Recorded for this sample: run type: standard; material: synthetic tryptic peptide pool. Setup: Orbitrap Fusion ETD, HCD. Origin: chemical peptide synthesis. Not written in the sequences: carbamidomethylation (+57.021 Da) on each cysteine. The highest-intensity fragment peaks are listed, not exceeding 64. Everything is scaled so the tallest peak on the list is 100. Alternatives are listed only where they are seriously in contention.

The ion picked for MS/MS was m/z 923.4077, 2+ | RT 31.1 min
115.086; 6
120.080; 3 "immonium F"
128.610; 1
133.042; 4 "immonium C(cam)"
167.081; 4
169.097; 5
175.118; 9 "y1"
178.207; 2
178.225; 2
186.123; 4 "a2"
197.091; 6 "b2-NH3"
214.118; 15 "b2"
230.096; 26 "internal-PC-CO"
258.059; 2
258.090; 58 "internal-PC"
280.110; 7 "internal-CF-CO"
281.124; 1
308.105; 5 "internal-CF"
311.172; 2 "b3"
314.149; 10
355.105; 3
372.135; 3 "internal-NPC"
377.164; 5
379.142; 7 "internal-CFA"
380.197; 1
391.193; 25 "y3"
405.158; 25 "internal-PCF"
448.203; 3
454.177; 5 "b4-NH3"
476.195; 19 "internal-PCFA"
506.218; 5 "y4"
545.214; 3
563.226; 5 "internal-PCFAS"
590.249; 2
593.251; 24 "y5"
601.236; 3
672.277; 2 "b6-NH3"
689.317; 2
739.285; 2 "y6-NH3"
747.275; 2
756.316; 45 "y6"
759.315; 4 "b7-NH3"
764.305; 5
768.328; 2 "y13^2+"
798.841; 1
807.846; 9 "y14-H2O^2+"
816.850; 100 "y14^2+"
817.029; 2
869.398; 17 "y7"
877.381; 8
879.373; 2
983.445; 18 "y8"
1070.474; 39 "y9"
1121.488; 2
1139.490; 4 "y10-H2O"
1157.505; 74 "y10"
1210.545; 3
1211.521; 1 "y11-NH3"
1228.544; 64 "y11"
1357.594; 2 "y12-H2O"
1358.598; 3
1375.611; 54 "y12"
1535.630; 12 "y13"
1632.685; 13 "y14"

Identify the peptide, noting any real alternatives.
VNPCFASSNIYSDSER
Assignment confidence: firm, 99%
Alternatives: none

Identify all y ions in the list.
y1, y3, y4, y5, y6, y7, y8, y9, y10, y11, y12, y13 and y14.